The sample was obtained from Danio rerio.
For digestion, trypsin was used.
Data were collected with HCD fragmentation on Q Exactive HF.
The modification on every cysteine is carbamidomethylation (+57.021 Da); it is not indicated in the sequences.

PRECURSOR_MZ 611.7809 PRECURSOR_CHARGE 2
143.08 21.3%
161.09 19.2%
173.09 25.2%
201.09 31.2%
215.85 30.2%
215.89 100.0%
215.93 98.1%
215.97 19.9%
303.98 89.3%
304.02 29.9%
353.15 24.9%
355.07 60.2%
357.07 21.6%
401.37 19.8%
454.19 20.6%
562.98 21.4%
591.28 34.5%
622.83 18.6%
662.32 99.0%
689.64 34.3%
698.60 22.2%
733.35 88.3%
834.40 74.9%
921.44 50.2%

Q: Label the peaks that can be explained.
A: {"662.32": "y6", "733.35": "y7", "834.40": "y8", "921.44": "y9", "591.28": "y5", "201.09": "b2", "173.09": "a2"}

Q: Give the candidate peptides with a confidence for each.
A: EATSTAAEEASR [secure]

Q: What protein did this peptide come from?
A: Adipogenesis regulatory factor protein-like (si:ch211-59p23.1, A0AB13A846), residues 43 to 54.

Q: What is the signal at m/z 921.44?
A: m/z 921.44, ion y9, the last 9 residues (STAAEEASR), charge 1+.

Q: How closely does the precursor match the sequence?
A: We calculate m/z 611.7809, so the error is -0.1 ppm.

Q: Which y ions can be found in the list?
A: y5, y6, y7, y8 and y9.